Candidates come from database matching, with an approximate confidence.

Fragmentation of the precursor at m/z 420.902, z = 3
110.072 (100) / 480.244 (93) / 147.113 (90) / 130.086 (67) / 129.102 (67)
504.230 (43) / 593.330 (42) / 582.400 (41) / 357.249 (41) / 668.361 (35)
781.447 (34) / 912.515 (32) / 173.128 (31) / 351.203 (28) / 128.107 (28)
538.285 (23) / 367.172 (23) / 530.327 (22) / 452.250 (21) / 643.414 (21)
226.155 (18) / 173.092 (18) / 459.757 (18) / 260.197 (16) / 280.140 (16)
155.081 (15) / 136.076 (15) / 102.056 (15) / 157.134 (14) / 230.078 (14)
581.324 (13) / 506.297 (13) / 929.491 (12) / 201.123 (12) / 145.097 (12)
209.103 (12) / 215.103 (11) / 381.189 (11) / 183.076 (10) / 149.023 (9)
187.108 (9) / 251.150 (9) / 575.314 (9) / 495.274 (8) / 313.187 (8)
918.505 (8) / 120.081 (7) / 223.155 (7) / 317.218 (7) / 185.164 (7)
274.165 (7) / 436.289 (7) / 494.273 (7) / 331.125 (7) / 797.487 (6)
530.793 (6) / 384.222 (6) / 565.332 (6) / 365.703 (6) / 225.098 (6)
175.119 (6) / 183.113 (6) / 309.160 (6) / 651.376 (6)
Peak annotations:
147.11 → y1
260.20 → y2
317.22 → y3
581.32 → y5
668.36 → y6
781.45 → y7
918.51 → y8
459.76 → y8^2
495.27 → y9^2
530.79 → y10^2
201.12 → b2
129.10 → y1-H2O
130.09 → y1-NH3
183.11 → b2-H2O
173.13 → a2
280.14 → internal-AAH
381.19 → internal-TAAH
110.07 → immonium H
136.08 → immonium Y
Putative peptide: VTAAHISTYGIK (prob. 99%)
Calculated monoisotopic mass: 1259.6874 Da
Backbone bonds with an ion: 9 of 11
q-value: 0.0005
Source protein: UDP-N-acetylmuramoyl-L-alanyl-D-glutamate--2,6-diaminopimelate ligase (murE, Q03523)
Species: Bacillus subtilis
Residues whose order the peaks leave open: V1-T2, T8-Y9

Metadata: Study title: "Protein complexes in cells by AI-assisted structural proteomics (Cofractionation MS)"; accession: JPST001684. The sample comes from Bacillus subtilis subsp. subtilis str. 168. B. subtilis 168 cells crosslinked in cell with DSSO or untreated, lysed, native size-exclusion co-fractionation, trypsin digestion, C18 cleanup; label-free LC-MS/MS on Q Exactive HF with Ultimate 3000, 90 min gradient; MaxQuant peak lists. Conditions of this sample: strain: 168. The digesting enzyme was trypsin.